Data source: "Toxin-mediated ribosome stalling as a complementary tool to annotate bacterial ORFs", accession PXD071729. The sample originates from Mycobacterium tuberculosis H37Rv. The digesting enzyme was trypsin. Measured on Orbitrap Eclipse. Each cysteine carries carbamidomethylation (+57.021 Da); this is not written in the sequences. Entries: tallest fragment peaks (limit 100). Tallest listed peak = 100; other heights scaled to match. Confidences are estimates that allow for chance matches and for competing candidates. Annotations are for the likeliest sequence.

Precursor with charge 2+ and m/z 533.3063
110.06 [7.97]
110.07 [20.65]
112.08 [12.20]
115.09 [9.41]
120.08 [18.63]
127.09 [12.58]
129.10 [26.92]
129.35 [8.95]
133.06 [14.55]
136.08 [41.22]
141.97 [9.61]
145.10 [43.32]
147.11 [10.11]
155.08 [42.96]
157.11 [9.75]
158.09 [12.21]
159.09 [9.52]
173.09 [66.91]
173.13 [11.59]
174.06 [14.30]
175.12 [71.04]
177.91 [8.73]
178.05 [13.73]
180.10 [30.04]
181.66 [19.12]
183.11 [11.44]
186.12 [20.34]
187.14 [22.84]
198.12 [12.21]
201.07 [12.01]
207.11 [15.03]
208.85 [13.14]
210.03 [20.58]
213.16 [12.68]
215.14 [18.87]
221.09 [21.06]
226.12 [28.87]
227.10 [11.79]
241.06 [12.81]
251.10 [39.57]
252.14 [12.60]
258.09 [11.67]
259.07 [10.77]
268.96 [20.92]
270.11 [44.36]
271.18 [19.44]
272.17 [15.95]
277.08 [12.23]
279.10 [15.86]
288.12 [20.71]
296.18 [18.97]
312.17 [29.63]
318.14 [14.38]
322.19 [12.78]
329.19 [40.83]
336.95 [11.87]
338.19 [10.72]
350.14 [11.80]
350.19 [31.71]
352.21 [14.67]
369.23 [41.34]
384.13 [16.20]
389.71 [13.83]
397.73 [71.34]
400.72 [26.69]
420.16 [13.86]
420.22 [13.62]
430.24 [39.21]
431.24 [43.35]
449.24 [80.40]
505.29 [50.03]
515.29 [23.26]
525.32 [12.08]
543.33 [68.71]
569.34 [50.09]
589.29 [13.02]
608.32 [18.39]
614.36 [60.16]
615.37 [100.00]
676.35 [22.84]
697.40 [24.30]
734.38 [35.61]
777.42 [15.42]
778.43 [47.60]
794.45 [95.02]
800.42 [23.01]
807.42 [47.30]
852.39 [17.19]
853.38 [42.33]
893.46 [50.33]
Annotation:
175.12,y1
272.17,y2
369.23,y3
569.34,y5
397.73,y7(2+)
173.09,b2
697.40,b7
794.45,b8
157.11,y1-H2O
158.09,y1-NH3
155.08,b2-H2O
777.42,b8-NH3
145.10,a2
Rank 1: TAVPQSIPPR, confident, 99%
Chemical formula: C47H80N14O14
Calculated mass: 1064.5978 Da
Matched intensity: 24%
Organism: Mycobacterium tuberculosis
Neutral mass: 1064.598 Da
Probably co-isolated: ATDYALTPGR [z=2] - b3 288.12, y3 329.19, y4 430.24, y5 543.33, y6 614.36